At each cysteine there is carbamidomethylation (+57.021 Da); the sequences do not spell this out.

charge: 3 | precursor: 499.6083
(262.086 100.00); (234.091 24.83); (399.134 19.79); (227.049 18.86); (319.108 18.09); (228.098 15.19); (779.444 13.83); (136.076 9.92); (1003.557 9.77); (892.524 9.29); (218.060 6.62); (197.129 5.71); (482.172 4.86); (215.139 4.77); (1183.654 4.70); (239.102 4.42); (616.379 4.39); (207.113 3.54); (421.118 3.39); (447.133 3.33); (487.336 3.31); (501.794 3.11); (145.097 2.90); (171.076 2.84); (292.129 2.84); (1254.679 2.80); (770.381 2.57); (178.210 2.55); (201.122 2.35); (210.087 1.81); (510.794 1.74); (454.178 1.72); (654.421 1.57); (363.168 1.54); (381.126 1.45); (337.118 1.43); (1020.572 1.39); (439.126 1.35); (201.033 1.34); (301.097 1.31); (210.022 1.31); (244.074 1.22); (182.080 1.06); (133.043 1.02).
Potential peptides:
1. ELAYQIYEALRK - high, 99%
Chemical formula: C69H109N17O20
Intensity explained: 21%
Bonds covered: 7 of 11
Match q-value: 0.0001
Precursor neutral mass: 1495.803 Da
Residues the ladder does not order: E1-L2, A9-K12
Annotation:
ion	m/z
imm(Y)	136.076
a2	215.139
AYQ internal	363.168
y4	487.336
y8-H2O²⁺	501.794
y8²⁺	510.794
y5	616.379
y6	779.444
y7	892.524
y8-NH3	1003.557
y8	1020.572
y9	1183.654
y10	1254.679

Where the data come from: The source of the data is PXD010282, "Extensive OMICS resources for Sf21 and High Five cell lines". Species in the dataset: Spodoptera frugiperda and Trichoplusia ni. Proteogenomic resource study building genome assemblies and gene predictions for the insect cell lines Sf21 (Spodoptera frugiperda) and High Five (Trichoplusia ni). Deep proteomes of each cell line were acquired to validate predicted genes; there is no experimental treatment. Experimental condition: strain: High Five; material: cells; extract: tryptic peptides, high pH reversed-phase prefractionated; method: MaxQuant Andromeda peak list, HCD FTMS. Protease used: trypsin. The peak lists were processed by MaxQuant, which moves fragments of known charge to their 1+ m/z.